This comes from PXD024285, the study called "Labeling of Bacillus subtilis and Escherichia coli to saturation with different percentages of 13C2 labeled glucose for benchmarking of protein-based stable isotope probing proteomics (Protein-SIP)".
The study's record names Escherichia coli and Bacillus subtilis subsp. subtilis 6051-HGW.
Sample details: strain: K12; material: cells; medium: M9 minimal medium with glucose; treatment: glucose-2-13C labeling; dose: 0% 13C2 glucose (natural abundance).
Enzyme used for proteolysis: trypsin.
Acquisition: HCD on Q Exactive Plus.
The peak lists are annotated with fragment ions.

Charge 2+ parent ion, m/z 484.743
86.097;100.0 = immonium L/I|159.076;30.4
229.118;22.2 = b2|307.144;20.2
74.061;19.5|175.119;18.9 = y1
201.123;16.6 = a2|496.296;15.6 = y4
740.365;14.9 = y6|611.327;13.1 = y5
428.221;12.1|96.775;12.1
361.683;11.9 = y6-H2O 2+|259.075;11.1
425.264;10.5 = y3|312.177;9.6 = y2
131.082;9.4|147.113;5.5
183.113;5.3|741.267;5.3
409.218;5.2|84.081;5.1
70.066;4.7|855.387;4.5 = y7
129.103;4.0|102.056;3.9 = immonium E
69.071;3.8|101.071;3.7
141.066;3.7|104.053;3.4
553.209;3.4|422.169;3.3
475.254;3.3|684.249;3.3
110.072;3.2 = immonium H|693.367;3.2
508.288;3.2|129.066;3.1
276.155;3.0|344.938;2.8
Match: IDEDAIHR, 99%
Mods: none | Elemental formula: C40H65N13O15 | Theoretical neutral mass: 967.4723 Da | Intensity explained: 56% | Cleavages seen: 7 of 7 | Source protein: Amino-acid acetyltransferase (argA, P0A6C7) | Taxon: Escherichia coli
Probable second peptide in the scan: TGAGMMDC[+57.0215]K [z=2] - 147.113 (y1) | 159.076 (b2) | 307.144 (y2) | 422.169 (y3) | 553.209 (y4) | 684.249 (y5) | 741.267 (y6)